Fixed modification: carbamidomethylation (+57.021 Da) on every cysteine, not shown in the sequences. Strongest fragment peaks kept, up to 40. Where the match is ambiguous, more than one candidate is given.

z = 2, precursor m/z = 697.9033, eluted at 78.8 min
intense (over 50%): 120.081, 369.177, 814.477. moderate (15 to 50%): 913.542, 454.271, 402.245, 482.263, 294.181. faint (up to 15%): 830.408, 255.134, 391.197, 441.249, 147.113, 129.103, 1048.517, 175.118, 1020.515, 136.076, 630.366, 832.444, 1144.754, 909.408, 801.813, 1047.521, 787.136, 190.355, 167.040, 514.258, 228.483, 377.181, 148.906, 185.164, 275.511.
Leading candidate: (+26)-LDNLVAILDINR
Probability: 0.85
Other contenders: something unlisted - 0.15
Calculated mass: 1393.7929 Da | Error: -0.6 ppm | Backbone bonds with an ion: 7 of 11 | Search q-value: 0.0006 | Protein match: Transketolase (TKT, P29401) | Protein positions: 175-186 | Precursor neutral mass: 1393.792 Da | Residues the ladder does not order: L1-D2, A6-I7, L8-D9, I10-N11
Peak identities: y1 = 175.118, y3 = 402.245, y5 = 630.366, y7 = 814.477, y8 = 913.542, b2 = 255.134, b3 = 369.177, b4 = 482.263

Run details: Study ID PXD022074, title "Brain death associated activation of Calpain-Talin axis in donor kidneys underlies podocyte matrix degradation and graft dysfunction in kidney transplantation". This one is from Homo sapiens. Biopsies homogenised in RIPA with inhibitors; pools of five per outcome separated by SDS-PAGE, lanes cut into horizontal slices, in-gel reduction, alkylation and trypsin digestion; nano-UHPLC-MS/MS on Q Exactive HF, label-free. The digestion used trypsin. The mass spectrometer used for acquisition was Q Exactive HF.